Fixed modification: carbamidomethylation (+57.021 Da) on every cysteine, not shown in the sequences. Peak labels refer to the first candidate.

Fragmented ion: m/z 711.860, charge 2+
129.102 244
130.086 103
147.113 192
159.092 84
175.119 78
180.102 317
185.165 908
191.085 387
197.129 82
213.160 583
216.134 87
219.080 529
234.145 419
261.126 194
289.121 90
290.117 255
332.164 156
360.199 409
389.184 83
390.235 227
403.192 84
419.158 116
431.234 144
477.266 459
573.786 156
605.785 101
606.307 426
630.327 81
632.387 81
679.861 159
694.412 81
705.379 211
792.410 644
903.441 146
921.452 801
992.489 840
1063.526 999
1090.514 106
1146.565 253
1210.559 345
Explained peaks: y1-H2O = 129.10 | y1-NH3 = 130.09 | y1 = 147.11 | a2 = 185.17 | internal M[Oxidation]A-CO = 191.09 | b2 = 213.16 | y2-H2O = 216.13 | internal M[Oxidation]A = 219.08 | y2 = 234.15 | internal LM[Oxidation] = 261.13 | internal M[Oxidation]AA = 290.12 | internal LM[Oxidation]A = 332.16 | y4 = 390.24 | internal M[Oxidation]AAE = 419.16 | b4 = 431.23 | y5 = 477.27 | y12-CH4SO²⁺ = 573.79 | y12²⁺ = 605.79 | y6 = 606.31 | parent-CH4SO²⁺ = 679.86 | y7 = 705.38 | y8 = 792.41 | y9-H2O = 903.44 | y9 = 921.45 | y10 = 992.49 | y11 = 1063.53 | b11 = 1090.51 | y12-CH4SO = 1146.57 | y12 = 1210.56
Suggested sequence: VLM[Oxidation]AAESVESGVSK (99%)
Modified residues: oxidation on M3
Molecular formula: C59H103N15O23S
Intensity explained: 87%
Cleavages seen: 12 of 13

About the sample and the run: Protease: trypsin. Mass spectrometer: Orbitrap Exploris 480. Fragmentation method: HCD.